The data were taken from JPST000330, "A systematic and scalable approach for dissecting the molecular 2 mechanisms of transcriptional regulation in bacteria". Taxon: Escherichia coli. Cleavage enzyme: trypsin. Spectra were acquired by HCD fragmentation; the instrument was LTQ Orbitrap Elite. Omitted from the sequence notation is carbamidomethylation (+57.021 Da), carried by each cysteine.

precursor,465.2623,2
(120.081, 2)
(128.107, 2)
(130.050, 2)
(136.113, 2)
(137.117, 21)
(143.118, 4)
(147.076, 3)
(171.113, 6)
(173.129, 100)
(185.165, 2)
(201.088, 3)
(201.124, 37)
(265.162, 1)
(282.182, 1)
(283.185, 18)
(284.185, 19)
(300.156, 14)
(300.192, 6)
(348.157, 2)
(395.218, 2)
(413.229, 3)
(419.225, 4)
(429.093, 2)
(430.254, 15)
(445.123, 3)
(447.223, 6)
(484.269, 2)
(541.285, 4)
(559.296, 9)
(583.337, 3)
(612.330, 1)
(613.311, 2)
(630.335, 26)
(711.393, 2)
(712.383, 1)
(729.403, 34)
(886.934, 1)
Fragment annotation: 147.076 = y1, 283.185 = y2, 430.254 = y3, 559.296 = y4, 630.335 = y5, 729.403 = y6, 201.124 = b2, 300.192 = b3, 130.050 = y1-NH3, 413.229 = y3-NH3, 541.285 = y4-H2O, 613.311 = y5-NH3, 711.393 = y6-H2O, 282.182 = b3-H2O, 173.129 = a2, 143.118 = internal-VA-CO, 171.113 = internal-VA, 201.088 = internal-AE, 284.185 = internal-FK(+8), 300.156 = internal-VAE, 348.157 = internal-AEF, 447.223 = internal-VAEF, 484.269 = internal-AEFK(+8), 120.081 = immonium F
Proposed peptide: SIVAEFK(+8)Q - confident, 99%
Mods: a heavy SILAC label on K7; Elemental formula: C36[13C]6H68N8[15N]2O13; Error: -1.0 ppm; Intensity explained: 87%; Bond coverage: 6 of 7; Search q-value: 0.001; Source protein: Acyl-CoA thioester hydrolase YbgC (ybgC, P0A8Z5); Location: 127-134; Taxon: Escherichia coli; Neutral mass: 928.510 Da; Residues the ladder does not order: S1-I2